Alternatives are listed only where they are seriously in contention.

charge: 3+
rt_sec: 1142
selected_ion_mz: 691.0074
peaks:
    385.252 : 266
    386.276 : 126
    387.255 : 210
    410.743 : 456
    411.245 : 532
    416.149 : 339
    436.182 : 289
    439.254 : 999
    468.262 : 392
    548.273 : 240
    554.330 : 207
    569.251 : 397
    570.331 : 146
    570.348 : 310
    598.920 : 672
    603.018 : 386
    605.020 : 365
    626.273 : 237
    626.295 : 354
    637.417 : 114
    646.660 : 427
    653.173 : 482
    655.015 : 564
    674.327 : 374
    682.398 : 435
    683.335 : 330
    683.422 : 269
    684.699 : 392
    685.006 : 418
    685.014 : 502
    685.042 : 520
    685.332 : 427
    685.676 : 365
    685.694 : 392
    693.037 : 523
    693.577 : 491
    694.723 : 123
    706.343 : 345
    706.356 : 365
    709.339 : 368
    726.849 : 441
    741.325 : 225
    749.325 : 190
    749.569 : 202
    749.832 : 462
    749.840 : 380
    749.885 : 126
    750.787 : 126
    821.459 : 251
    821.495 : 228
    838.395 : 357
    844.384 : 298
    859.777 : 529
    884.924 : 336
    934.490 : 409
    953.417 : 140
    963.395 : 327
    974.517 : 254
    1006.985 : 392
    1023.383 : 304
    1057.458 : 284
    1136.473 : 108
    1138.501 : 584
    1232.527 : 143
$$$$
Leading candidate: no peptide assigned

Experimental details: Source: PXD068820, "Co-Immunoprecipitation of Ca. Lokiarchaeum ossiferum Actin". Species sampled: Candidatus Lokiarchaeum ossiferum. Proteolysis: trypsin. MS instrument: timsTOF HT.